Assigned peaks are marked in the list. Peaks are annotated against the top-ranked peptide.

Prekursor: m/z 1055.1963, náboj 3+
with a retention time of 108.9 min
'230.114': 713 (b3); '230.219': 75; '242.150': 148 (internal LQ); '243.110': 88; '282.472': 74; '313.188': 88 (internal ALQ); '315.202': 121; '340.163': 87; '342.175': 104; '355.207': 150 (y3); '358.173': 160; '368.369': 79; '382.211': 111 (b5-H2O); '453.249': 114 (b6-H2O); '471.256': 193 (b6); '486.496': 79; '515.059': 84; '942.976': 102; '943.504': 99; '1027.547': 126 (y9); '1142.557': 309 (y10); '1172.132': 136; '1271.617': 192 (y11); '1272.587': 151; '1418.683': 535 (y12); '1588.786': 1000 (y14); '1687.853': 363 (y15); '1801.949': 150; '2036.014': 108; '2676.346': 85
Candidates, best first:
1) SAAIGALQEASEAYLVGLFEDTNLC[Carbamidomethyl]AIHAK selected as M+1, probability 0.90
Mods: carbamidomethylation on C25 | Formula: C139H220N36O46S | Matched intensity: 69% | Backbone bonds with an ion: 9 of 29

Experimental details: The sample under study is from Homo sapiens. Experimental condition: material: lung tissue; clinical group: adjacent non-malignant lung tissue; method: nanoLC-MS/MS, Q Exactive Plus, data-dependent, label-free. The spectra were recorded with HCD fragmentation.